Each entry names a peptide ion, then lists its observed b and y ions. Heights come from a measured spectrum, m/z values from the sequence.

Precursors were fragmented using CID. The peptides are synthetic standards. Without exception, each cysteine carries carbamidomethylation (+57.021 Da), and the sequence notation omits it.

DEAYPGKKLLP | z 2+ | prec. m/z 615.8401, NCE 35
<pre>
229.15 , 2 = y2
245.08 , 18 = b2
316.11 , 36 = b3
328.23 , 1 = y6^2+
342.24 , 1 = y3
376.76 , 5 = y7^2+
381.18 , 1 = b7^2+
445.22 , 1 = b8^2+
458.29 , 4 = y8^2+
470.33 , 2 = y4
479.18 , 16 = b4
493.81 , 15 = y9^2+
501.77 , 6 = b9^2+
558.31 , 100 = b10^2+
558.33 , 100 = y10^2+
576.23 , 6 = b5
598.43 , 16 = y5
655.45 , 1 = y6
752.50 , 34 = y7
761.35 , 1 = b7
889.44 , 2 = b8
915.57 , 2 = y8
986.60 , 5 = y9
1002.53 , 6 = b9
1115.61 , 22 = b10
1115.65 , 22 = y10
</pre>

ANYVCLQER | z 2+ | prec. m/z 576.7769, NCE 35
<pre>
175.12 , 3 = y1
186.09 , 8 = b2
273.16 , 1 = y4^2+
304.16 , 17 = y2
349.15 , 38 = b3
402.71 , 2 = y6^2+
432.22 , 21 = y3
448.22 , 31 = b4
484.24 , 29 = y7^2+
541.26 , 4 = y8^2+
545.30 , 25 = y4
608.25 , 5 = b5
705.33 , 100 = y5
721.33 , 9 = b6
804.40 , 48 = y6
849.39 , 6 = b7
967.47 , 24 = y7
978.43 , 6 = b8
1081.51 , 1 = y8
</pre>

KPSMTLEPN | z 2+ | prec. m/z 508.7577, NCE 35
<pre>
226.15 , 2 = b2
230.11 , 54 = y2
273.14 , 1 = b5^2+
313.19 , 1 = b3
329.68 , 1 = b6^2+
359.16 , 4 = y3
394.20 , 4 = b7^2+
442.73 , 9 = b8^2+
444.23 , 7 = b4
472.24 , 1 = y4
545.28 , 2 = b5
573.29 , 3 = y5
658.36 , 11 = b6
704.33 , 1 = y6
787.40 , 100 = b7
791.36 , 1 = y7
884.45 , 1 = b8
888.41 , 1 = y8
</pre>

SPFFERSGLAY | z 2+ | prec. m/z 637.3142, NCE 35
<pre>
182.08 , 4 = y1
185.09 , 1 = b2
253.12 , 19 = y2
332.16 , 12 = b3
333.68 , 1 = y6^2+
366.20 , 1 = y3
382.69 , 1 = b6^2+
398.20 , 1 = y7^2+
423.22 , 1 = y4
426.21 , 1 = b7^2+
454.72 , 6 = b8^2+
471.74 , 1 = y8^2+
479.23 , 7 = b4
510.26 , 4 = y5
511.26 , 24 = b9^2+
545.27 , 17 = y9^2+
546.78 , 100 = b10^2+
593.80 , 20 = y10^2+
608.27 , 12 = b5
666.36 , 13 = y6
764.37 , 13 = b6
795.40 , 33 = y7
851.40 , 5 = b7
908.43 , 17 = b8
942.47 , 31 = y8
1021.51 , 39 = b9
1089.54 , 15 = y9
1092.55 , 21 = b10
1186.59 , 1 = y10
</pre>

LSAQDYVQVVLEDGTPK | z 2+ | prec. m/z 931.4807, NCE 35
<pre>
272.16 , 1 = b3
345.21 , 6 = y3
400.22 , 4 = b4
402.23 , 9 = y4
429.73 , 1 = y8^2+
479.27 , 1 = y9^2+
515.25 , 8 = b5
517.26 , 16 = y5
543.30 , 1 = y10^2+
646.30 , 35 = y6
674.36 , 1 = y12^2+
678.31 , 9 = b6
759.39 , 77 = y7
777.38 , 18 = b7
795.90 , 7 = y14^2+
831.42 , 7 = y15^2+
858.46 , 74 = y8
905.44 , 13 = b8
957.53 , 44 = y9
1004.50 , 21 = b9
1085.58 , 100 = y10
1103.57 , 24 = b10
1184.65 , 61 = y11
1216.66 , 12 = b11
1345.70 , 9 = b12
1347.72 , 29 = y12
1460.73 , 6 = b13
1462.74 , 27 = y13
1517.75 , 5 = b14
1590.80 , 3 = y14
1618.80 , 11 = b15
1661.84 , 1 = y15
1715.85 , 1 = b16
1748.87 , 1 = y16
</pre>

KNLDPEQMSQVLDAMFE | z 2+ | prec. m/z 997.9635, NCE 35
<pre>
295.13 , 4 = y2
356.23 , 1 = b3
426.17 , 4 = y3
471.26 , 15 = b4
497.21 , 3 = y4
522.24 , 1 = b9^2+
568.31 , 1 = b5
586.27 , 1 = b10^2+
612.23 , 3 = y5
635.81 , 2 = b11^2+
692.35 , 2 = b12^2+
697.35 , 7 = b6
725.32 , 9 = y6
749.86 , 4 = b13^2+
785.38 , 50 = b14^2+
824.39 , 8 = y7
825.41 , 12 = b7
850.90 , 65 = b15^2+
924.44 , 100 = b16^2+
952.44 , 6 = y8
956.45 , 18 = b8
1039.48 , 6 = y9
1043.48 , 8 = b9
1170.52 , 4 = y10
1171.54 , 16 = b10
1270.61 , 27 = b11
1298.58 , 4 = y11
1383.69 , 24 = b12
1427.62 , 1 = y12
1498.72 , 14 = b13
1524.67 , 21 = y13
1569.76 , 16 = b14
1639.70 , 2 = y14
1700.80 , 11 = b15
1752.78 , 1 = y15
1847.87 , 1 = b16
1866.82 , 1 = y16
</pre>

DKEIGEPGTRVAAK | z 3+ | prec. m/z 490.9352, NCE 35
<pre>
147.11 , 2 = y1
187.09 , 2 = b3^2+
218.15 , 1 = y2
244.13 , 7 = b2
272.14 , 1 = b5^2+
272.68 , 1 = y5^2+
289.19 , 1 = y3
336.66 , 1 = b6^2+
373.17 , 11 = b3
385.19 , 1 = b7^2+
388.26 , 1 = y4
400.24 , 65 = y8^2+
464.22 , 1 = b9^2+
464.76 , 3 = y9^2+
486.26 , 1 = b4
493.27 , 1 = y10^2+
543.28 , 1 = b5
544.36 , 1 = y5
549.82 , 41 = y11^2+
591.81 , 1 = b11^2+
614.34 , 100 = y12^2+
627.33 , 3 = b12^2+
645.40 , 1 = y6
662.85 , 13 = b13^2+
672.32 , 16 = b6
678.39 , 1 = y13^2+
702.43 , 2 = y7
769.37 , 1 = b7
799.48 , 13 = y8
826.39 , 1 = b8
927.44 , 1 = b9
928.52 , 1 = y9
985.54 , 1 = y10
1083.54 , 1 = b10
1098.63 , 1 = y11
</pre>

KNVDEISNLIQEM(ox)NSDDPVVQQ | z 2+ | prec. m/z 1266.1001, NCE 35
<pre>
374.20 , 2 = y3
457.24 , 4 = b4
473.27 , 1 = y4
570.32 , 34 = y5
586.28 , 4 = b5
685.35 , 7 = y6
692.36 , 1 = b12^2+
699.37 , 20 = b6
786.40 , 7 = b7
800.38 , 2 = y7
866.41 , 1 = b15^2+
887.41 , 6 = y8
900.44 , 10 = b8
981.44 , 3 = b17^2+
1001.45 , 9 = y9
1013.53 , 33 = b9
1029.97 , 1 = b18^2+
1079.50 , 8 = b19^2+
1126.61 , 100 = b10
1129.04 , 18 = b20^2+
1148.49 , 15 = y10
1193.07 , 39 = b21^2+
1254.67 , 18 = b11
1277.53 , 3 = y11
1383.71 , 21 = b12
1405.59 , 46 = y12
1518.67 , 17 = y13
1530.75 , 12 = b13
1631.76 , 6 = y14
1644.79 , 9 = b14
1731.82 , 3 = b15
1745.80 , 5 = y15
1832.83 , 13 = y16
1846.85 , 10 = b16
1945.92 , 5 = y17
1961.88 , 31 = b17
</pre>

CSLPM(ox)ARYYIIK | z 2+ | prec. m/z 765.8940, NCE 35
<pre>
260.20 , 34 = y2
361.15 , 25 = b3
373.28 , 23 = y3
428.26 , 11 = y6^2+
458.21 , 12 = b4
498.23 , 26 = b8^2+
536.34 , 24 = y4
537.29 , 29 = y8^2+
579.76 , 45 = b9^2+
585.82 , 67 = y9^2+
605.24 , 19 = b5
636.30 , 100 = b10^2+
642.36 , 21 = y10^2+
676.28 , 22 = b6
685.88 , 14 = y11^2+
692.84 , 43 = b11^2+
699.41 , 27 = y5
832.38 , 12 = b7
855.51 , 13 = y6
926.55 , 23 = y7
995.44 , 16 = b8
1073.58 , 4 = y8
1158.51 , 40 = b9
1170.63 , 56 = y9
1271.59 , 95 = b10
1283.72 , 3 = y10
1384.68 , 67 = b11
</pre>

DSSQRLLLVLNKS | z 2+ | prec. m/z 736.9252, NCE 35
<pre>
234.14 , 4 = y2
290.10 , 1 = b3
337.22 , 1 = y6^2+
344.17 , 1 = b6^2+
348.19 , 7 = y3
393.76 , 1 = y7^2+
400.72 , 1 = b7^2+
418.16 , 1 = b4
450.30 , 1 = y8^2+
457.26 , 3 = b8^2+
461.27 , 16 = y4
506.79 , 4 = b9^2+
528.35 , 1 = y9^2+
560.34 , 12 = y5
563.33 , 2 = b10^2+
574.26 , 5 = b5
592.38 , 1 = y10^2+
620.36 , 3 = b11^2+
635.90 , 3 = y11^2+
673.42 , 10 = y6
679.41 , 52 = y12^2+
684.40 , 10 = b12^2+
687.34 , 7 = b6
786.51 , 3 = y7
800.43 , 24 = b7
899.59 , 3 = y8
913.51 , 40 = b8
1012.58 , 100 = b9
1055.69 , 1 = y9
1125.66 , 47 = b10
1183.75 , 1 = y10
1239.71 , 30 = b11
1270.78 , 1 = y11
1357.82 , 1 = y12
1367.80 , 1 = b12
</pre>

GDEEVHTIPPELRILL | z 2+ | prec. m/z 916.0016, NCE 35
<pre>
302.10 , 1 = b3
358.27 , 1 = y3
431.14 , 1 = b4
441.20 , 1 = b8^2+
475.81 , 1 = y8^2+
514.37 , 1 = y4
530.21 , 1 = b5
532.35 , 1 = y9^2+
538.26 , 1 = b10^2+
627.46 , 7 = y5
651.40 , 5 = y11^2+
659.32 , 1 = b12^2+
667.27 , 5 = b6
700.93 , 1 = y12^2+
737.37 , 3 = b13^2+
756.50 , 1 = y6
765.46 , 2 = y13^2+
768.32 , 8 = b7
793.91 , 4 = b14^2+
829.98 , 8 = y14^2+
850.45 , 14 = b15^2+
853.55 , 6 = y7
881.40 , 41 = b8
887.49 , 1 = y15^2+
950.60 , 100 = y8
978.45 , 1 = b9
1063.69 , 8 = y9
1075.51 , 1 = b10
1164.74 , 8 = y10
1204.55 , 2 = b11
1301.79 , 5 = y11
1317.63 , 1 = b12
1400.86 , 1 = y12
1473.73 , 1 = b13
1529.91 , 1 = y13
1586.82 , 1 = b14
</pre>

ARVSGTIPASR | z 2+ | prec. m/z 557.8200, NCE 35
<pre>
175.12 , 16 = y1
228.15 , 21 = b2
236.14 , 1 = b5^2+
262.15 , 5 = y2
272.17 , 2 = y5^2+
286.66 , 2 = b6^2+
327.21 , 18 = b3
333.19 , 2 = y3
343.20 , 1 = b7^2+
351.20 , 2 = y7^2+
391.73 , 3 = b8^2+
414.25 , 12 = b4
427.25 , 12 = b9^2+
430.24 , 68 = y4
444.25 , 28 = y9^2+
470.76 , 3 = b10^2+
471.27 , 6 = b5
522.30 , 8 = y10^2+
543.32 , 27 = y5
572.32 , 12 = b6
644.37 , 11 = y6
685.40 , 100 = b7
701.39 , 37 = y7
782.45 , 4 = b8
788.43 , 70 = y8
853.49 , 24 = b9
887.49 , 84 = y9
940.52 , 39 = b10
1043.60 , 1 = y10
</pre>

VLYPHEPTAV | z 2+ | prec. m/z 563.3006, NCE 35
<pre>
189.12 , 4 = y2
213.16 , 31 = b2
290.17 , 1 = y3
305.67 , 1 = b5^2+
327.17 , 1 = y6^2+
370.19 , 1 = b6^2+
376.22 , 20 = b3
387.22 , 8 = y4
457.22 , 68 = y8^2+
469.24 , 4 = b8^2+
473.28 , 3 = b4
504.76 , 54 = b9^2+
513.77 , 11 = y9^2+
516.27 , 2 = y5
610.33 , 3 = b5
653.33 , 5 = y6
739.38 , 9 = b6
750.38 , 79 = y7
836.43 , 1 = b7
913.44 , 100 = y8
937.48 , 15 = b8
1008.51 , 18 = b9
1026.53 , 3 = y9
</pre>